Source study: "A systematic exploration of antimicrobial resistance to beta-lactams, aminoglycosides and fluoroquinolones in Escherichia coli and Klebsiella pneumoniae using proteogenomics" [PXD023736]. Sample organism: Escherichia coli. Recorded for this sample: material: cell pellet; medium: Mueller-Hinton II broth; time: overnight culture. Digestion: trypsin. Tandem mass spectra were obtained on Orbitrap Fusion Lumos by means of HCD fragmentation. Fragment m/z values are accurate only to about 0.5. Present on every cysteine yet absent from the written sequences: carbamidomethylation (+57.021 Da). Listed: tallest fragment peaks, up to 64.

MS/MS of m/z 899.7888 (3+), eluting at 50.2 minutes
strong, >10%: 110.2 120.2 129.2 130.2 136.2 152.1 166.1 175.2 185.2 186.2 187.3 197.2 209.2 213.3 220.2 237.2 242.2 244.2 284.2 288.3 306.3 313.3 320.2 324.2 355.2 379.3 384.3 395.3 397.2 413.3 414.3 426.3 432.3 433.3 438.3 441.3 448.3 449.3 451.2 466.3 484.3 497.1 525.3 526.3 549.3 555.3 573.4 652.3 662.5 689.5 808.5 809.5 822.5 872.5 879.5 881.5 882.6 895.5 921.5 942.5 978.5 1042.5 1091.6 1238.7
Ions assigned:
y2	284.2
y3	355.2
y9	1042.5
b2	237.2
b3	324.2
b4	395.3
b5	466.3
b9	808.5
b10	921.5
y1-H2O	129.2
y4-H2O	484.3
b3-H2O	306.3
b5-H2O	448.3
b6-H2O	549.3
b7-H2O	662.5
b15-H2O++	689.5
a2	209.2
a5	438.3
imm(H)	110.2
imm(F)	120.2
b5-H2O isotope	449.3
Candidate: VHSAATIAGIAFANAFLGVCHSM[+15.9949]AHK - 90%
Calculated monoisotopic mass: 2696.3315 Da | Precursor error: +4.8 ppm | Share of listed intensity explained: 39% | Bonds covered: 9 of 25 | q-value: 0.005 | Protein: Bifunctional aldehyde-alcohol dehydrogenase AdhE (adhE, P0A9Q8) | Taxon: Escherichia coli | Neutral mass: 2696.345 Da | Stretches of unproven order: V1-H2, T6-G9, A11-L17, G18-M23, H25-K26